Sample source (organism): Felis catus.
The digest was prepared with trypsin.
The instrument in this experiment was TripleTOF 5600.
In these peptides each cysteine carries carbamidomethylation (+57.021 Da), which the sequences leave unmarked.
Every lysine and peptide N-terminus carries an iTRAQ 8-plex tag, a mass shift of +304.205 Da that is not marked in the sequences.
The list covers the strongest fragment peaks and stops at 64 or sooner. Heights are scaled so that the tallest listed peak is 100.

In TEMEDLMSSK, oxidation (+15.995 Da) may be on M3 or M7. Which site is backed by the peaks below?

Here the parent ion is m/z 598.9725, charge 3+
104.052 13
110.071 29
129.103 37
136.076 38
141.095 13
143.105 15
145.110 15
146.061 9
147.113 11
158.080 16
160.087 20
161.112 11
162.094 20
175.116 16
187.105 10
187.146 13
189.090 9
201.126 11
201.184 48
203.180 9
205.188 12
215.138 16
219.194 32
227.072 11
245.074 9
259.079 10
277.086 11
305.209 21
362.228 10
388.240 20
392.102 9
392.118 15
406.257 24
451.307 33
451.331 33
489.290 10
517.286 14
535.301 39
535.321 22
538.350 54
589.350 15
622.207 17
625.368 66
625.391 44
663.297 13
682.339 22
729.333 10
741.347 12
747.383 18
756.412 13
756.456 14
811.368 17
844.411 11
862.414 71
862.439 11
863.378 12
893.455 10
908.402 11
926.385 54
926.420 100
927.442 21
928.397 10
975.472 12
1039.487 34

The ion evidence from b3 at 682.339, b5 at 926.420 and b6 at 1039.487 matches a modified M3 and not a modification on M7. The position is M3, as in TEM(ox)EDLMSSK.

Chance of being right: 0.99
Ions assigned:
| m/z | ion |
|---|---|
| 538.350 | y2 |
| 625.391 | y3 |
| 756.412 | y4 |
| 406.257 | b1 |
| 535.301 | b2 |
| 682.339 | b3 |
| 811.368 | b4 |
| 926.420 | b5 |
| 1039.487 | b6 |
| 517.286 | b2-H2O |
| 747.383 | b4-CH4SO |
| 908.402 | b5-H2O |
| 104.052 | immonium M |
| 305.209 | intact tag |